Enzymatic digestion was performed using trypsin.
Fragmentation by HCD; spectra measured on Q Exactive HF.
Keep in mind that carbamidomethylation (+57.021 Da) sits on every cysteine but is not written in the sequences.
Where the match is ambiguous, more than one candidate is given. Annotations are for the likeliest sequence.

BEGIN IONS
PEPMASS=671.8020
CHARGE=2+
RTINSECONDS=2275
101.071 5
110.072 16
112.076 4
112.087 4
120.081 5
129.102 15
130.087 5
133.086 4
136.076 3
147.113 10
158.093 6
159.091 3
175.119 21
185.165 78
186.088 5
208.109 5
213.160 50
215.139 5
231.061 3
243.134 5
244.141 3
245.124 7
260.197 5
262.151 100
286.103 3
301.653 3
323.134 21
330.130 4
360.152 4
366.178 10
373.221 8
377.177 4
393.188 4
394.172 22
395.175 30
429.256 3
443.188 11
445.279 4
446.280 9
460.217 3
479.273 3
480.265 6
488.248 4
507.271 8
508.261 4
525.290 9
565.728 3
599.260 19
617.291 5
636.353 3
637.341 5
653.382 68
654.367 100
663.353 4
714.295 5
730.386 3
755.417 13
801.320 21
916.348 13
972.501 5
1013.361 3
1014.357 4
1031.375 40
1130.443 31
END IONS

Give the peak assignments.
112.087 [imm(R-NH3)], 136.076 [imm(Y)], 158.093 [y1-NH3], 175.119 [y1], 185.165 [a2], 213.160 [b2], 330.130 [internal VN[Deamidated]D], 565.728 [y9++], 599.260 [y4], 714.295 [y5], 801.320 [y6], 916.348 [y7], 1013.361 [y8-H2O], 1014.357 [y8-NH3], 1031.375 [y8], 1130.443 [y9]

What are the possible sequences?
VIVN[Deamidated]DSDTCYR (99%)

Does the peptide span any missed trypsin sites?
Zero missed sites.

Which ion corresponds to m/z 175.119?
You are looking at y1 at m/z 175.119, which corresponds to the last residue (R), charge 1+.